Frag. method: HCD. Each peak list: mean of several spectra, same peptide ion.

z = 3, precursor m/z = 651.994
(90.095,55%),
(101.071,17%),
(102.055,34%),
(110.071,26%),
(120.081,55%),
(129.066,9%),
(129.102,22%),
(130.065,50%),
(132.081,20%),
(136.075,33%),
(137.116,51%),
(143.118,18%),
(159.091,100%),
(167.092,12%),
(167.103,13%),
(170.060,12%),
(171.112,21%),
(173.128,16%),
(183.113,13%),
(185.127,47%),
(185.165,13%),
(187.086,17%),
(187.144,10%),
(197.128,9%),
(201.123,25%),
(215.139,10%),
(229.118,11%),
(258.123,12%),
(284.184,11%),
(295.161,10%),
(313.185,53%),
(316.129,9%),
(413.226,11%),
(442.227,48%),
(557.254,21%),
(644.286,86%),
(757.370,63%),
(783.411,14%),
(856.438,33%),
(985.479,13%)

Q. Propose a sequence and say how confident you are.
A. FK[Label:13C(6)15N(2)]EVAEAWEVLSDEQR[Label:13C(6)15N(4)]
Reliability: 99%

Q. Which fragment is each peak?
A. Q immonium at 101.07, E immonium at 102.06, F immonium at 120.08, VA-CO internal at 143.12, W immonium at 159.09, VA internal at 171.11, LS-CO internal at 173.13, LS-H2O internal at 183.11, y_1 at 185.13, LS internal at 201.12, EV internal at 229.12, AW internal at 258.12, b_2 at 284.18, y_2 at 313.19, WE internal at 316.13, b_3 at 413.23, y_3 at 442.23, y_4 at 557.25, y_5 at 644.29, y_6 at 757.37, b_7 at 783.41, y_7 at 856.44, y_8 at 985.48